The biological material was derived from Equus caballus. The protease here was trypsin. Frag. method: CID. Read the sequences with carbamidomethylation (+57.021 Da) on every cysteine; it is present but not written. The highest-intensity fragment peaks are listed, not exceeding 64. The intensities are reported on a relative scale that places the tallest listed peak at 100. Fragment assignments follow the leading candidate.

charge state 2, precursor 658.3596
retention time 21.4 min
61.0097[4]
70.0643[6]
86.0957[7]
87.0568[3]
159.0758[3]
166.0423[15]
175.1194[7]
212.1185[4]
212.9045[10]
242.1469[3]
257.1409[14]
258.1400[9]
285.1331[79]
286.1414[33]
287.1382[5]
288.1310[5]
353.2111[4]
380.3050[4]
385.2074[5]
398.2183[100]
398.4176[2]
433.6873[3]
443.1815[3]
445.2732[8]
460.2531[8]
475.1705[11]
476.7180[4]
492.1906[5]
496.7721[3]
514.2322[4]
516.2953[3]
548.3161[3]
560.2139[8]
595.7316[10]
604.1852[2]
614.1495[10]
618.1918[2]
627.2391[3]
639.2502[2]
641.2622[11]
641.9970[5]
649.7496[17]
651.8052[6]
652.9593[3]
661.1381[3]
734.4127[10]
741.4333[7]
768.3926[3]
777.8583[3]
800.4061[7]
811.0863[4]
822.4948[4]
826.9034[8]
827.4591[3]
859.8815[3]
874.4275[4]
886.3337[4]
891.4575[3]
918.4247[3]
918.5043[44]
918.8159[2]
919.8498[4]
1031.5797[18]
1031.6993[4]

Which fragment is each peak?
mz,ion
70.0643,imm P
86.0957,imm L/I
175.1194,y1
257.1409,a2
285.1331,b2
385.2074,internal IPSS
398.2183,b3
516.2953,y9²⁺
548.3161,y4
734.4127,y6
768.3926,b7
918.5043,y8
1031.5797,y9

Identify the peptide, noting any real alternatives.
FHIPSSVPYIR
Probability: 0.95
Also possible: none close

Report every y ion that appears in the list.
y1, y4, y6, y8 and y9.

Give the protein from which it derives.
Angiotensin-converting enzyme (ACE, F6ZSR4), residues 1137 to 1147.